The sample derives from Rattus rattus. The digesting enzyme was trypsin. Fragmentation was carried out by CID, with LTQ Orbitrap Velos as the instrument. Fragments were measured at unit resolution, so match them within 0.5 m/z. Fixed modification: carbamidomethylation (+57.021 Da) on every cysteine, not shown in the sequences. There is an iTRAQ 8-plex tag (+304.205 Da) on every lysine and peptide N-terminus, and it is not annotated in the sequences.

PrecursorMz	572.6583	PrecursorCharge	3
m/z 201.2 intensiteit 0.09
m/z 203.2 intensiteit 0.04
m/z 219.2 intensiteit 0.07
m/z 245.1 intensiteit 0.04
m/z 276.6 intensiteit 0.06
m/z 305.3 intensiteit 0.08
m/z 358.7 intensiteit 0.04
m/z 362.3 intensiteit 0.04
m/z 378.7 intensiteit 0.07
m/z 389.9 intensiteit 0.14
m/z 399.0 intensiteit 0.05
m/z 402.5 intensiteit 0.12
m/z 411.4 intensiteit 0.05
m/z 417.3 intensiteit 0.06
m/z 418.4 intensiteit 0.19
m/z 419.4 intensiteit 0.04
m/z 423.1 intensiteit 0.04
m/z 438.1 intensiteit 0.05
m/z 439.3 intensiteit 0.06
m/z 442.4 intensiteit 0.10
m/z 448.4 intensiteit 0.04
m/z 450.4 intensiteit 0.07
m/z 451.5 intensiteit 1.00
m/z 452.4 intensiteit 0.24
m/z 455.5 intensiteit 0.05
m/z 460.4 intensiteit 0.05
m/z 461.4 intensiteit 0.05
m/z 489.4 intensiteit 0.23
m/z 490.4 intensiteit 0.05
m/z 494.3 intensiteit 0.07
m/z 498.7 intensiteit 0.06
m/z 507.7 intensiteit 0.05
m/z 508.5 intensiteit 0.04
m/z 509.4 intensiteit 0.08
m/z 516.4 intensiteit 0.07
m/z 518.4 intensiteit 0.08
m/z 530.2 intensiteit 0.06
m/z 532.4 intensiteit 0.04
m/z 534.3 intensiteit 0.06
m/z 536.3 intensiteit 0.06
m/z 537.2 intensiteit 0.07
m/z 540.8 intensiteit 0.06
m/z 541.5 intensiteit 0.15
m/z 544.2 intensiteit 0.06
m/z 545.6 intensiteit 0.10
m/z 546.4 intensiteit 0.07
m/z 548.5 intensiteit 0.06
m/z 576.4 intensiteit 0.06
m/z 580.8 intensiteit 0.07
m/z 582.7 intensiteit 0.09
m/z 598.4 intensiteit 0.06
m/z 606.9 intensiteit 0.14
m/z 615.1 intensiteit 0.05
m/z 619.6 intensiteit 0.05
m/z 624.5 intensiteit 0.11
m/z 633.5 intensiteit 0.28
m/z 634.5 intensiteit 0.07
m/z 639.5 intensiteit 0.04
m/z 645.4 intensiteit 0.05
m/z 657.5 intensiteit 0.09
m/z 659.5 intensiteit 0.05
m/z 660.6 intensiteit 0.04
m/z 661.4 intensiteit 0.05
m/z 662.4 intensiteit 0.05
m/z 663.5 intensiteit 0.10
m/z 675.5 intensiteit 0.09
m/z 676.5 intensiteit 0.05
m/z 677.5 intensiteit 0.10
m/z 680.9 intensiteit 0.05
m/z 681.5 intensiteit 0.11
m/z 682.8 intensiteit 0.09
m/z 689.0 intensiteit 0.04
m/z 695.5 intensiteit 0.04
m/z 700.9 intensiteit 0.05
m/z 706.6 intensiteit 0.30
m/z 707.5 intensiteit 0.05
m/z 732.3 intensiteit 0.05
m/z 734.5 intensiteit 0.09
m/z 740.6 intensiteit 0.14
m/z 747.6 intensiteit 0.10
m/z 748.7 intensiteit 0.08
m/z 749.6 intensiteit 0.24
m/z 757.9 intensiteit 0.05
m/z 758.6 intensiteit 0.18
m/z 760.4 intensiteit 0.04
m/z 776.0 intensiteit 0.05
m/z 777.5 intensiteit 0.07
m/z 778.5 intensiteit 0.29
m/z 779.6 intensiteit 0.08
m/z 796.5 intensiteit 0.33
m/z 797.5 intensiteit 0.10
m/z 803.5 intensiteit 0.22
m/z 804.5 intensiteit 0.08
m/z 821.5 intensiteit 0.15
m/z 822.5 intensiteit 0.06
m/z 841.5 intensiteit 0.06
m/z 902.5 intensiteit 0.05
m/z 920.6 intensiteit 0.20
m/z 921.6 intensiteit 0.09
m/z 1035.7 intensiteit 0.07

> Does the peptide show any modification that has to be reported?
No, none.

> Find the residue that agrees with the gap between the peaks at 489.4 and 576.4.
It works out to 87.0, which fits serine (S) (residue mass 87.0).

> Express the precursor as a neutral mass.
The calculation (m/z − 1.00728) × 3 returns 1714.953 Da.

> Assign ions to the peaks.
ion	m/z
y1	451.5
y3	681.5
y4	796.5
y5++	448.4
b1	418.4
b2	489.4
b3	576.4
b4	677.5
b5	734.5
b6	821.5
b7	920.6
b8	1035.7
b10++	633.5
y3-H2O	663.5
y4-H2O	778.5
b6-H2O	803.5
b6-H2O++	402.5
b8-H2O++	509.4
b10-H2O++	624.5
a3	548.5
b1 13C	419.4
y1 13C	452.4
b2 13C	490.4
y4-H2O 13C	779.6
y4 13C	797.5
b6-H2O 13C	804.5
b6 13C	822.5
b7 13C	921.6

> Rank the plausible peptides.
LASTGSVDETK
Confidence: secure, 99%

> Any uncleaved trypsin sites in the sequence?
None.

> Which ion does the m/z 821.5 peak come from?
The signal at m/z 821.5 is annotated b6: the first 6 residues (LASTGS), charge 1+.

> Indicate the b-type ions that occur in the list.
b1, b2, b3, b4, b5, b6, b7, b8 and b10.